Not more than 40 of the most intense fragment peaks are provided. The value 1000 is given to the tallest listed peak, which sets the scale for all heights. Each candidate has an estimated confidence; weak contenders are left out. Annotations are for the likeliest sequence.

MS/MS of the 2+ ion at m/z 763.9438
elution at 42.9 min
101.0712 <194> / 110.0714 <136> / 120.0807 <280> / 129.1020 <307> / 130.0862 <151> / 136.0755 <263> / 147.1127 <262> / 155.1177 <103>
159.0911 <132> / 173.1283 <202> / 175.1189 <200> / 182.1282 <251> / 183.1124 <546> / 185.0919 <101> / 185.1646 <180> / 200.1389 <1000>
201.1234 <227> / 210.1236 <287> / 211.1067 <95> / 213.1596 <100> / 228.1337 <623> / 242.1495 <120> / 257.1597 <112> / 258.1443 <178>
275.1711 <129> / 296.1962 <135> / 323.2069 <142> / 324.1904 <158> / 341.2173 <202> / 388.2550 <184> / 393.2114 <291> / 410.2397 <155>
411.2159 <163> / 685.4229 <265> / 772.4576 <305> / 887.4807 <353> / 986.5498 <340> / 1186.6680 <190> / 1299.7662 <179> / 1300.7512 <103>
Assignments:
m/z 147.1127: y1
m/z 275.1711: y2
m/z 388.2550: y3
m/z 685.4229: y6
m/z 772.4576: y7
m/z 887.4807: y8
m/z 986.5498: y9
m/z 1186.6680: y11
m/z 228.1337: b2
m/z 341.2173: b3
m/z 129.1020: y1-H2O
m/z 130.0862: y1-NH3
m/z 257.1597: y2-H2O
m/z 258.1443: y2-NH3
m/z 210.1236: b2-H2O
m/z 211.1067: b2-NH3
m/z 323.2069: b3-H2O
m/z 324.1904: b3-NH3
m/z 410.2397: b4-H2O
m/z 101.0712: a1
m/z 200.1389: a2
m/z 173.1283: internal LS-CO
m/z 183.1124: internal LS-H2O
m/z 185.0919: internal SP
m/z 185.1646: internal VL-CO
m/z 201.1234: internal LS
m/z 213.1596: internal VL
m/z 242.1495: internal LQ
Suggested sequence: QVLSLVDSPSLLQK
Probability: 99%
Elemental formula: C68H119N17O22; Precursor mass error: +1.0 ppm; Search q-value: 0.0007; Protein match: Aminotransferase class I/classII large domain-containing protein (PCOR1329_LOCUS62381, A0ABN9VYG7); Position in protein: 65-78; Stretches of unproven order: Q1-V2, S4-L5, P9-L11

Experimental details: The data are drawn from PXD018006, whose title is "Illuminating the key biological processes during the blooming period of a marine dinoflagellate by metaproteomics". Species sampled: Prorocentrum donghaiense. The sample was digested using trypsin. MS instrument: Q Exactive HF | fragmentation: HCD.